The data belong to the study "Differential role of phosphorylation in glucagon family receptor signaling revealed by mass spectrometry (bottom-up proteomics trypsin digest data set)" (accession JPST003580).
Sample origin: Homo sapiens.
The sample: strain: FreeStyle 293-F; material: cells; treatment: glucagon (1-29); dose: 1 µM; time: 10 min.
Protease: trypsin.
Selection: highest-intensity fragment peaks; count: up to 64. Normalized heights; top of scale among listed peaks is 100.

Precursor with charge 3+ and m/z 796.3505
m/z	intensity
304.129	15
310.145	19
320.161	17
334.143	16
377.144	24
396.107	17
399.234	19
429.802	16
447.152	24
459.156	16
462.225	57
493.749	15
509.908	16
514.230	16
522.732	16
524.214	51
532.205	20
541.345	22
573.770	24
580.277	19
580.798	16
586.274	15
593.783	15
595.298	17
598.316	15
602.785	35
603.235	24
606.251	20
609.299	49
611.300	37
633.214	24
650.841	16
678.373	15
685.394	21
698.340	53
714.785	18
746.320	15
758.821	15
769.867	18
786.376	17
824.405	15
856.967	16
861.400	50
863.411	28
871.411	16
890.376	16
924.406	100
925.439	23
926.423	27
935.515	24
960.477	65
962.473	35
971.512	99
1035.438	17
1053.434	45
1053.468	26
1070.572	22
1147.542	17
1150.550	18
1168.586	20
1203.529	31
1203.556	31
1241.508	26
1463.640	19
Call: AFVH[+57.0215]WYVGEGMEEGEFSEAR (tentative) or [+57.0215]-AFVHWYVGEGMEEGEFSEAR (speculative)
The site of the modification is ambiguous.
Precursor neutral mass: 2386.030 Da
Assigned peaks, assuming the first: 320.161 -> int(YVG), 447.152 -> int(EGME), 462.225 -> y4, 573.770 -> b9 2+, 609.299 -> y5, 698.340 -> b5, 861.400 -> b6, 924.406 -> y8, 960.477 -> b7, 1035.438 -> y17 2+, 1053.434 -> y9, 1203.556 -> b10, 1241.508 -> y11, 1463.640 -> b12